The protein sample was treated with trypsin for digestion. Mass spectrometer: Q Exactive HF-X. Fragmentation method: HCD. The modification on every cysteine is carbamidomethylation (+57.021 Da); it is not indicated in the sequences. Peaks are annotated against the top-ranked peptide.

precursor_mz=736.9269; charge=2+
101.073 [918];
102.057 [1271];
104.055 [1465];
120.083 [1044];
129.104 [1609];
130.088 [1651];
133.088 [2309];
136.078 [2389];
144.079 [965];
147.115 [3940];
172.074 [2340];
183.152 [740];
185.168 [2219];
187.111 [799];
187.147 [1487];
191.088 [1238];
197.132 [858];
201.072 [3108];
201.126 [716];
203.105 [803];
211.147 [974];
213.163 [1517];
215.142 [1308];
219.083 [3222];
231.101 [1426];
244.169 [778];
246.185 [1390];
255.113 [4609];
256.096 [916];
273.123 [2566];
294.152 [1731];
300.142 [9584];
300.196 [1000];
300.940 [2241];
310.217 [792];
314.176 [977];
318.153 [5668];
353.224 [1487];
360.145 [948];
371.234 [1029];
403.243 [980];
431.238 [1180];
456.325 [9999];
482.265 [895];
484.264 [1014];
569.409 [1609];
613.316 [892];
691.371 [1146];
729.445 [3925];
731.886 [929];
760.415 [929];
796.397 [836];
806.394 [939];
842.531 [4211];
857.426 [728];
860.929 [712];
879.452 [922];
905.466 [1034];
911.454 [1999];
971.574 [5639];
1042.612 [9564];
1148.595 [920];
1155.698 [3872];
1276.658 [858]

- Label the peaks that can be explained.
  147.115	y1
246.185	y2
456.325	y4
569.409	y5
729.445	y6
842.531	y7
971.574	y8
1042.612	y9
1155.698	y10
219.083	b2
318.153	b3
431.238	b4
129.104	y1-18
130.088	y1-17
201.072	b2-18
300.142	b3-18
484.264	b5-18
613.316	b6-18
191.088	a2
403.243	a4
183.152	internal LP-28
185.168	internal VL-28
187.111	internal SV
211.147	internal LP
213.163	internal VL
300.196	internal SVL
310.217	internal PLV
314.176	internal LAE
371.234	internal SVLA
102.057	imm. E
104.055	imm. M

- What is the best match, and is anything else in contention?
  MSVLAELCLPLVK - almost certain, 99%
Further peaks fit a co-eluting peptide: NGTLTEESVQEIVDHFIM[+15.9949]K, charge 3, m/z 736.04; its peaks: b2 172.074, b3 273.123, y2 294.152, y5 691.371, y6 806.394, y7 905.466